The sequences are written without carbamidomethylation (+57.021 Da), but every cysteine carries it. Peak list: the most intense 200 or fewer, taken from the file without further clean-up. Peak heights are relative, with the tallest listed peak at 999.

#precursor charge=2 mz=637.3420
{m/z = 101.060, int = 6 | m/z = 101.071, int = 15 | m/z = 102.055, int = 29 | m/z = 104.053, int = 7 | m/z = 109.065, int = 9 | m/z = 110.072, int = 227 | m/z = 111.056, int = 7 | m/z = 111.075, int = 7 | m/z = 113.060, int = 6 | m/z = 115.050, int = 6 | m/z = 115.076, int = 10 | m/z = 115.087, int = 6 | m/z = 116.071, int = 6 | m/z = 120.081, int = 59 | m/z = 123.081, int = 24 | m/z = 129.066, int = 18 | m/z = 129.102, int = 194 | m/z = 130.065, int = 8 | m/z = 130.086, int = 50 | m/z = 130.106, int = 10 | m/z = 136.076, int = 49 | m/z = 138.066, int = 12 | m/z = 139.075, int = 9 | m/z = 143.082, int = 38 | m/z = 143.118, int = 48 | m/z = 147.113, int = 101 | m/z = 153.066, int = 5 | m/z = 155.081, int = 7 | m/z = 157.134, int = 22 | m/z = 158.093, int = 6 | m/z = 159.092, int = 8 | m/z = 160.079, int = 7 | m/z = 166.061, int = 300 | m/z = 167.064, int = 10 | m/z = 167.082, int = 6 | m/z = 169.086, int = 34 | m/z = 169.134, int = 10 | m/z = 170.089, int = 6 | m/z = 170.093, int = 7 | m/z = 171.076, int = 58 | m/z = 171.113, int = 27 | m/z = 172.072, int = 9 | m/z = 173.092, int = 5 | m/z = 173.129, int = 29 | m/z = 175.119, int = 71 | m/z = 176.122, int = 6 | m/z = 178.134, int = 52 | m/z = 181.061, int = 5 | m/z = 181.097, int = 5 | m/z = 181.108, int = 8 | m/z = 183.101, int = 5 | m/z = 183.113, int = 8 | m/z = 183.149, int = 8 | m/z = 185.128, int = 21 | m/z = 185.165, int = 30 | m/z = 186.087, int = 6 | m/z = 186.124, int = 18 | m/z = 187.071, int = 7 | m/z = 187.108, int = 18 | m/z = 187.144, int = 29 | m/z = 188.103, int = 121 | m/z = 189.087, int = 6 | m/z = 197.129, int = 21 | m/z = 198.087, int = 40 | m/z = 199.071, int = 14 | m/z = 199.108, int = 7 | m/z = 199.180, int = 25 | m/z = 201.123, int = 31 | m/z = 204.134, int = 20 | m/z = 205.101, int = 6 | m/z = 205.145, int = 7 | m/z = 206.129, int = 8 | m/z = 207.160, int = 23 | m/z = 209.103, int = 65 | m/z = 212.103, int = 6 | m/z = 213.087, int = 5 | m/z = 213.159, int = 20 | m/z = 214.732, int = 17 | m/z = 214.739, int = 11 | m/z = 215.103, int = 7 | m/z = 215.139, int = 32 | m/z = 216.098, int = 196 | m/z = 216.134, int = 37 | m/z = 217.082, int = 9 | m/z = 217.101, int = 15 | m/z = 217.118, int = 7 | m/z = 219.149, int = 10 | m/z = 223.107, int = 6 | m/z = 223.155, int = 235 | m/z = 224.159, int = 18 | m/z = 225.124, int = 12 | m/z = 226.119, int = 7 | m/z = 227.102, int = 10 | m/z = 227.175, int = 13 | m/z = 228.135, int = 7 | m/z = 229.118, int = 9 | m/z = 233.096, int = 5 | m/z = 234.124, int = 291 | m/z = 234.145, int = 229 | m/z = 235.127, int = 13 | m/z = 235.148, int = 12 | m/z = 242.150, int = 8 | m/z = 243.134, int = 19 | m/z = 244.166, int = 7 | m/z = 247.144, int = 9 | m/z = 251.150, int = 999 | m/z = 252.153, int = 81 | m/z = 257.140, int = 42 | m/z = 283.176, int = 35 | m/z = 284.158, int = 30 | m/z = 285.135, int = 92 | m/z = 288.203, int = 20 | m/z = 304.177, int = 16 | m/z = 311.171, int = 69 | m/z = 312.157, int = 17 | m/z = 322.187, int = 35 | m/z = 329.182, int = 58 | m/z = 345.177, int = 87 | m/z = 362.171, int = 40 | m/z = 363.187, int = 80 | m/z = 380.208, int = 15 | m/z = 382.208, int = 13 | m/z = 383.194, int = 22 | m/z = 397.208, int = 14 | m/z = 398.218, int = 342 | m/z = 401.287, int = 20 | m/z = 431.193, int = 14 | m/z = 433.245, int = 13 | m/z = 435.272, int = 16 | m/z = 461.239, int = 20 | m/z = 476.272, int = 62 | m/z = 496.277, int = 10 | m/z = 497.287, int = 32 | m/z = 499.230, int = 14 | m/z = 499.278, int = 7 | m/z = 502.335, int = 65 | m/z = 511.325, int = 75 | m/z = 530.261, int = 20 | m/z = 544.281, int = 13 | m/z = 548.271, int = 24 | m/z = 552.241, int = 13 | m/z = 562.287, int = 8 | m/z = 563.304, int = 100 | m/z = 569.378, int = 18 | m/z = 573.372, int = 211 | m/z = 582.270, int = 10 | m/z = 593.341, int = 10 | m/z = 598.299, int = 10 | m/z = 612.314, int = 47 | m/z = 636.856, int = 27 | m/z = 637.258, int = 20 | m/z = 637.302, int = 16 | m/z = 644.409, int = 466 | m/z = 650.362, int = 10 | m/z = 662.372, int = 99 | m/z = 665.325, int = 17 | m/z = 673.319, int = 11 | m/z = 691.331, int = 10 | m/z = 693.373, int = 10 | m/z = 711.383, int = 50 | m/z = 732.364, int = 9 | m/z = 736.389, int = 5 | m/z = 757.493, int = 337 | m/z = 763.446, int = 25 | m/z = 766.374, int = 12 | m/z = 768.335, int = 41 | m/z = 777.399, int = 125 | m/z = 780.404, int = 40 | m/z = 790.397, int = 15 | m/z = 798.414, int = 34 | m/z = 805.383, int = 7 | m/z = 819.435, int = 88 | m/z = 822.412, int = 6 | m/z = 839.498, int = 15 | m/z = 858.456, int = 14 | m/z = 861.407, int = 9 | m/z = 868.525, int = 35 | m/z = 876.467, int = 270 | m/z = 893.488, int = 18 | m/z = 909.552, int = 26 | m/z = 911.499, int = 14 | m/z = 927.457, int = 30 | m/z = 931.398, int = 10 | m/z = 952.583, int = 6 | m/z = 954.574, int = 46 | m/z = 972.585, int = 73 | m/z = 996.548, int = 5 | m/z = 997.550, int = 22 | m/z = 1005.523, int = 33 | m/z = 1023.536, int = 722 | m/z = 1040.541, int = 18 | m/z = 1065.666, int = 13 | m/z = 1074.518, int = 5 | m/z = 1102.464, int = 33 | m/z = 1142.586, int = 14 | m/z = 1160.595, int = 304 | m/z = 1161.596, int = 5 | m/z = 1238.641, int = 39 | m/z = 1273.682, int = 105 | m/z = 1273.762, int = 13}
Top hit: LHFVDVSIESK
P(correct): 0.99
Mods: none; Error: -1.5 ppm; Intensity explained: 55%; Cleavages seen: 10 of 10; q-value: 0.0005; Observed mass: 1272.669 Da; Order taken from the database: none
Interpreted peaks: 102.055 Imm-E; 110.072 Imm-H; 111.075 Imm-H isotope; 120.081 Imm-F; 129.102 y1-H2O+; 130.086 y1-NH3+; 130.106 y1-H2O+ isotope; 147.113 y1+; 173.129 int. SI-CO; 183.113 int. SI-H2O; 187.108 int. VS; 189.087 int. ES-CO; 199.071 int. ES-H2O; 201.123 int. SI; 215.103 int. VD; 215.139 int. IE-CO; 216.134 y2-H2O+; 217.082 int. ES; 217.118 y2-NH3+; 219.149 int. FV-CO; 223.155 a2+; 224.159 a2+ isotope; 225.124 int. IE-H2O; 234.145 y2+; 235.148 y2+ isotope; 243.134 int. IE; 247.144 int. FV; 251.150 b2+; 252.153 b2+ isotope; 257.140 int. HF-CO; 285.135 int. HF; 345.177 y3-H2O+; 362.171 int. FVD; 363.187 y3+; 380.208 b3-H2O+; 398.218 b3+; 461.239 int. FVDV; 476.272 y4+; 497.287 b4+; 499.230 int. HFVD; 563.304 y5+; 612.314 b5+; 662.372 y6+; 693.373 b6-H2O+; 711.383 b6+; 777.399 y7+; 780.404 b7-H2O+; 798.414 b7+; 858.456 y8-H2O+; 876.467 y8+; 893.488 b8-H2O+; 911.499 b8+; 1005.523 y9-H2O+; 1023.536 y9+; 1040.541 b9+; 1142.586 y10-H2O+; 1160.595 y10+; 1161.596 y10+ isotope; 1273.682 prec+

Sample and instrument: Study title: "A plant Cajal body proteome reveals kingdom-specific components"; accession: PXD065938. The biological material was derived from Nicotiana benthamiana. Conditions of this sample: material: leaf; extract: streptavidin-enriched biotinylated proteins; treatment: biotin labelling; method: Q Exactive HF, top7; pooled peak list. Proteins were cut into peptides with trypsin. Fragment m/z values are singly charged equivalents where a charge could be assigned, and as recorded otherwise.